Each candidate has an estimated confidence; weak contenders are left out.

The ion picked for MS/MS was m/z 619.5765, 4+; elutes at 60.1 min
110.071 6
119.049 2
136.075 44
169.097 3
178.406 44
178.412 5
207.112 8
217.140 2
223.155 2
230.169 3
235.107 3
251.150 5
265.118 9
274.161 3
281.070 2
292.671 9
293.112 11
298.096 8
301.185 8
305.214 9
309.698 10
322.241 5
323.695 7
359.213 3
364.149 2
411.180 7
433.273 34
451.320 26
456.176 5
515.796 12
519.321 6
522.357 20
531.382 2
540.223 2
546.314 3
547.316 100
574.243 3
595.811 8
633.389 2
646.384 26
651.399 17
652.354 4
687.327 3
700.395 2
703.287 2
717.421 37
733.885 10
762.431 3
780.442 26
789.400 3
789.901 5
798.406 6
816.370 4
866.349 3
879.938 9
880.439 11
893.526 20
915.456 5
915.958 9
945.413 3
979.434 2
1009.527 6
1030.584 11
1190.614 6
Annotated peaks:
m/z 451.320: y1
m/z 522.357: y2
m/z 651.399: y3
m/z 780.442: y4
m/z 893.526: y5
m/z 1030.584: y6
m/z 515.796: y6 2+
m/z 1190.614: y7
m/z 595.811: y7 2+
m/z 652.354: y8 2+
m/z 733.885: y9 2+
m/z 798.406: y10 2+
m/z 879.938: y11 2+
m/z 915.456: y12 2+
m/z 433.273: b1
m/z 547.316: b2
m/z 646.384: b3
m/z 717.421: b4
m/z 1009.527: b6
m/z 633.389: y3-H2O
m/z 762.431: y4-H2O
m/z 789.400: y10-H2O 2+
m/z 700.395: b4-NH3
m/z 519.321: a2
m/z 207.112: AY-CO internal
m/z 223.155: HL-CO internal
m/z 235.107: AY internal
m/z 251.150: HL internal
m/z 265.118: YE-CO internal
m/z 293.112: YE internal
m/z 298.096: C(cam)H internal
m/z 364.149: AYE internal
m/z 411.180: LC(cam)H internal
m/z 456.176: YEY internal
m/z 540.223: C(cam)HLE internal
m/z 574.243: YLC(cam)H internal
m/z 110.071: imm. H
m/z 136.075: imm. Y
m/z 305.214: cleaved tag
m/z 789.901: y10-H2O 2+ 13C
m/z 880.439: y11 2+ 13C
m/z 915.958: y12 2+ 13C
Possible sequences:
#1 (tmtpro)-QNVAYEYLC(cam)HLEEAK(tmtpro) - very strong
Intensity explained: 81%; Cleavages seen: 14 of 14; Observed mass: 2474.277 Da; Residues whose order the peaks leave open: none

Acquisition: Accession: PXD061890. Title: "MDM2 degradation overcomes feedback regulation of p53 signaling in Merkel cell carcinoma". Origin (species): Homo sapiens. The proteins underwent trypsin digestion. Acquisition details: instrument Orbitrap Fusion Lumos, fragmentation HCD.